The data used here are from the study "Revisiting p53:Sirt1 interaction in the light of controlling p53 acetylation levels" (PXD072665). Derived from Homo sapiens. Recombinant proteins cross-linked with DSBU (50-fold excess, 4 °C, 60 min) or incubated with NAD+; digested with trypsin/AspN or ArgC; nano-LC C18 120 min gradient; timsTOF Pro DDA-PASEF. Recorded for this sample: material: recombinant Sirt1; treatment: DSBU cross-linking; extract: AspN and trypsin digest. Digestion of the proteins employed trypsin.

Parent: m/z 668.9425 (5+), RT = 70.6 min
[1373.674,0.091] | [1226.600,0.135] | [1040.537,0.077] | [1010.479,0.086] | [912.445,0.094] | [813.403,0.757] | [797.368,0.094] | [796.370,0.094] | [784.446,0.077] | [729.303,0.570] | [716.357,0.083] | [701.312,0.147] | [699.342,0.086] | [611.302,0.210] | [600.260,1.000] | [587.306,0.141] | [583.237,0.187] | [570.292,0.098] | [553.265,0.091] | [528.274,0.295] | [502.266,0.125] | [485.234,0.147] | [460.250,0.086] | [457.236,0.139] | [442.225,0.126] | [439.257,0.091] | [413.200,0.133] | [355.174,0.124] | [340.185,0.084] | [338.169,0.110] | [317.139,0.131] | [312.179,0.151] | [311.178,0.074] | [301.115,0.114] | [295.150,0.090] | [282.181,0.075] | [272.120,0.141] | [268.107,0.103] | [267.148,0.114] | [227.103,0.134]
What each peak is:
312.179 → y(2)
587.306 → y(4)
716.357 → y(5)
813.403 → y(6)
1040.537 → y(8)
1226.600 → y(10)
1373.674 → y(11)
317.139 → b(2)
485.234 → b(4)
600.260 → b(5)
729.303 → b(6)
1010.479 → b(9)
295.150 → y(2)-17
442.225 → y(3)-17
570.292 → y(4)-17
796.370 → y(6)-17
583.237 → b(5)-17
457.236 → a(4)
701.312 → a(6)
227.103 → internal-EP
282.181 → internal-PLA
301.115 → internal-GEN
439.257 → internal-PEIV
797.368 → y(6)-17+i
Proposed peptides: {"RC(cam)PADEPLAIMKPEIVFFGENLPEQFHR": 0.90}
Elemental formula: C151H230N40O42S2 | Protein match: NAD-dependent protein deacetylase sirtuin-1 (SIRT1, Q96EB6) | Protein positions: 397-424 | Observed mass: 3339.676 Da | Residues whose order the peaks leave open: R1-C2, P3-A4, P7-A9, I10-F17, G19-E20, N21-L22, Q25-F26, H27-R28